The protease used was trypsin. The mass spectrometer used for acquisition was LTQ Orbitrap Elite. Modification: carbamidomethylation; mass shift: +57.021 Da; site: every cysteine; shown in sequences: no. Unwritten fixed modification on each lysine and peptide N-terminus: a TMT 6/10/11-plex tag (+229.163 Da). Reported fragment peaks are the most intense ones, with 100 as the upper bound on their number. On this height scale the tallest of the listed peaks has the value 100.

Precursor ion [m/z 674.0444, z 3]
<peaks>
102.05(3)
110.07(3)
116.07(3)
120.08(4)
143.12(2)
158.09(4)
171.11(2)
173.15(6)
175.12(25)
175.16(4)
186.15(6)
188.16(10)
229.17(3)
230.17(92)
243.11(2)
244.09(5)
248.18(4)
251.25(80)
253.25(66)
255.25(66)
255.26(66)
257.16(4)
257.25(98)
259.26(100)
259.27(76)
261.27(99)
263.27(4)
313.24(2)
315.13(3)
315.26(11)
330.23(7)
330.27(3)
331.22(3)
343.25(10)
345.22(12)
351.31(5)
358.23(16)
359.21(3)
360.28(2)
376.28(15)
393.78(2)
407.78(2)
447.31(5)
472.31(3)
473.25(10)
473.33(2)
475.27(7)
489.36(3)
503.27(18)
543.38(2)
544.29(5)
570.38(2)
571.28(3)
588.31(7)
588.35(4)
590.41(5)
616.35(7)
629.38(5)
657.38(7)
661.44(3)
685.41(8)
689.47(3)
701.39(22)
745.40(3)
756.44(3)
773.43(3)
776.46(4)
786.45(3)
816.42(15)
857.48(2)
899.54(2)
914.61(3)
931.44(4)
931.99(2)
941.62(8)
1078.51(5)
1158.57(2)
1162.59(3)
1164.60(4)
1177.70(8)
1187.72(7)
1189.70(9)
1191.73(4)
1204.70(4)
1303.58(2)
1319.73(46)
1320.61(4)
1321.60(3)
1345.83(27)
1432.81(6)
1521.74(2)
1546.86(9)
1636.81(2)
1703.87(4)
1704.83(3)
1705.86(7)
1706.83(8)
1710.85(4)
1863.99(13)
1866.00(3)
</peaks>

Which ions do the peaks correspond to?
175.12 (y1 +R) | 345.22 (y3 +AV) | 588.31 (y5 +NE) | 701.39 (y6 +I) | 816.42 (y7 +D) | 931.44 (y8 +D) | 1078.51 (y9 +F) | 1320.61 (y11 +NQ) | 343.25 (b1 +L) | 407.78 (b3++ +KN) | 1204.70 (b6 +QFD) | 1319.73 (b7 +D) | 1432.81 (b8 +I) | 1546.86 (b9 +N) | 158.09 (y1-NH3) | 257.16 (y2-NH3) | 571.28 (y5-NH3) | 1303.58 (y11-NH3) | 315.26 (a1) | 102.05 (immonium E) | 120.08 (immonium F) | 230.17 (tag ion)

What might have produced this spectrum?
LKNQFDDINEAVR - 99%
Another precursor seems to contribute: QDAIVTLK, charge 2, m/z 673.42; its peaks: 376.28 (y1) | 473.25 (b2) | 489.36 (y2) | 544.29 (b3) | 590.41 (y3) | 657.38 (b4) | 689.47 (y4) | 756.44 (b5) | 857.48 (b6)